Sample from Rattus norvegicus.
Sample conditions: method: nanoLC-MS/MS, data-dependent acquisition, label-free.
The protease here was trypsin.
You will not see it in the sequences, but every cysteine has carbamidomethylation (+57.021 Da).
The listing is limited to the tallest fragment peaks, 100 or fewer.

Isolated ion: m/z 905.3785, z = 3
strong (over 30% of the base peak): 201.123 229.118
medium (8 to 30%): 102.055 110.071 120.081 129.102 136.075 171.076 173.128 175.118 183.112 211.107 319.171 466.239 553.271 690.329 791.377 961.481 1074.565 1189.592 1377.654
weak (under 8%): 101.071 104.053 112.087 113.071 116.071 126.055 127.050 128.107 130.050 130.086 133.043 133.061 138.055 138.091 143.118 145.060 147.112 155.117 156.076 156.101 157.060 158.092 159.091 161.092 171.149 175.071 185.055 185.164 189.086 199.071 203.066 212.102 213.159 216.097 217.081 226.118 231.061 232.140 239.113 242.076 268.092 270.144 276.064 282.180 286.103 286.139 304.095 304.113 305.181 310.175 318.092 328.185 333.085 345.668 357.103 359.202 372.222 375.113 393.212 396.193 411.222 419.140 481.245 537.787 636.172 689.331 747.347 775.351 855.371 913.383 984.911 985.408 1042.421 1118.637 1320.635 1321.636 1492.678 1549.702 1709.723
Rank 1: EVVTSDDGSDCGDGMDLGLTHSFSGR
Probability correct: 0.99
Formula: C108H168N32O46S2
Calculated mass: 2713.1232 Da
Mass error: -3.5 ppm
Intensity explained: 74%
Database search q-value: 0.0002
Neutral mass: 2713.114 Da
Ion assignments: 175.118 = y1; 232.140 = y2; 319.171 = y3; 466.239 = y4; 553.271 = y5; 690.329 = y6; 345.668 = y6^2+; 791.377 = y7; 396.193 = y7^2+; 961.481 = y9; 481.245 = y9^2+; 1074.565 = y10; 537.787 = y10^2+; 1189.592 = y11; 1320.635 = y12; 1377.654 = y13; 689.331 = y13^2+; 1492.678 = y14; 1549.702 = y15; 775.351 = y15^2+; 1709.723 = y16; 855.371 = y16^2+; 984.911 = y19^2+; 1042.421 = y20^2+; 229.118 = b2; 328.185 = b3; 158.092 = y1-NH3; 211.107 = b2-H2O; 310.175 = b3-H2O; 411.222 = b4-H2O; 102.055 = a1; 201.123 = a2; 127.050 = internal GS-H2O; 145.060 = internal GS; 161.092 = internal TS-CO; 171.076 = internal TS-H2O; 175.071 = internal SD-CO; 185.055 = internal SD-H2O; 189.086 = internal TS; 203.066 = internal SD; 231.061 = internal DD; 239.113 = internal TH; 276.064 = internal DC; 286.103 = internal TSD-H2O; 286.139 = internal DLG; 304.095 = internal DGM; 304.113 = internal TSD; 318.092 = internal SDD; 333.085 = internal DCG; 375.113 = internal SDDG; 419.140 = internal TSDD; 104.053 = Imm-M; 110.071 = Imm-H; 112.087 = Imm-R-NH3; 120.081 = Imm-F; 133.043 = Imm-C(cam); 985.408 = y19^2+ 13C; 1321.636 = y12 13C